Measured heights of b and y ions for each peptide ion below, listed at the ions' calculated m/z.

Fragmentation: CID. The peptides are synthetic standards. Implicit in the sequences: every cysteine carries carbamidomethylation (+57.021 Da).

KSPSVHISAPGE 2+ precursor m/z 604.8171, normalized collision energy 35
* 205.082,"3.00" = y2
* 216.134,"3.00" = b2
* 302.135,"93.99" = y3
* 373.172,"11.00" = y4
* 400.219,"1.00" = b4
* 454.253,"3.00" = b9++
* 460.204,"6.00" = y5
* 497.254,"6.00" = y10++
* 499.287,"13.00" = b5
* 502.780,"8.00" = b10++
* 531.291,"27.00" = b11++
* 540.770,"6.00" = y11++
* 573.288,"9.00" = y6
* 636.346,"12.00" = b6
* 710.347,"28.00" = y7
* 749.430,"31.01" = b7
* 809.415,"2.00" = y8
* 836.462,"13.00" = b8
* 896.447,"2.00" = y9
* 907.500,"100.00" = b9
* 993.500,"26.00" = y10
* 1061.574,"5.00" = b11
* 1080.532,"18.01" = y11

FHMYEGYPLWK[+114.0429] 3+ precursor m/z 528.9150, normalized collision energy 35
* 224.121,"1.00" = y2++
* 261.156,"18.99" = y1
* 329.190,"85.01" = y4++
* 354.644,"3.00" = b5++
* 383.155,"3.00" = b6++
* 410.721,"4.00" = y5++
* 416.175,"2.00" = b3
* 439.232,"3.00" = y6++
* 447.235,"40.99" = y2
* 464.687,"100.00" = b7++
* 503.753,"37.01" = y7++
* 513.213,"18.99" = b8++
* 560.319,"6.00" = y3
* 569.755,"43.99" = b9++
* 579.238,"2.00" = b4
* 650.805,"2.00" = y9++
* 657.372,"77.00" = y4
* 662.795,"21.00" = b10++
* 708.281,"5.00" = b5
* 719.335,"2.00" = y10++
* 765.302,"9.00" = b6
* 877.457,"1.00" = y6
* 928.366,"38.99" = b7
* 1138.503,"2.00" = b9

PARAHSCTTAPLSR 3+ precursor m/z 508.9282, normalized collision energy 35
* 175.119,"3.00" = y1
* 236.648,"7.00" = y4++
* 262.151,"2.00" = y2
* 267.151,"7.00" = b5++
* 272.166,"1.00" = y5++
* 310.667,"15.00" = b6++
* 325.198,"3.00" = b3
* 373.214,"3.00" = y7++
* 375.235,"4.00" = y3
* 390.682,"27.00" = b7++
* 396.235,"10.00" = b4
* 441.206,"18.99" = b8++
* 453.229,"4.00" = y8++
* 472.288,"100.00" = y4
* 491.730,"26.00" = b9++
* 496.745,"25.00" = y9++
* 527.248,"28.00" = b10++
* 533.294,"34.01" = b5
* 543.325,"33.01" = y5
* 565.275,"2.00" = y10++
* 575.775,"3.00" = b11++
* 600.793,"3.00" = y11++
* 620.326,"7.00" = b6
* 632.317,"3.00" = b12++
* 644.373,"38.99" = y6
* 675.833,"2.00" = b13++
* 678.844,"4.00" = y12++
* 714.362,"8.00" = y13++
* 745.420,"34.01" = y7
* 780.357,"1.00" = b7
* 881.405,"1.00" = b8
* 905.451,"5.00" = y8
* 992.483,"2.00" = y9
* 1053.489,"2.00" = b10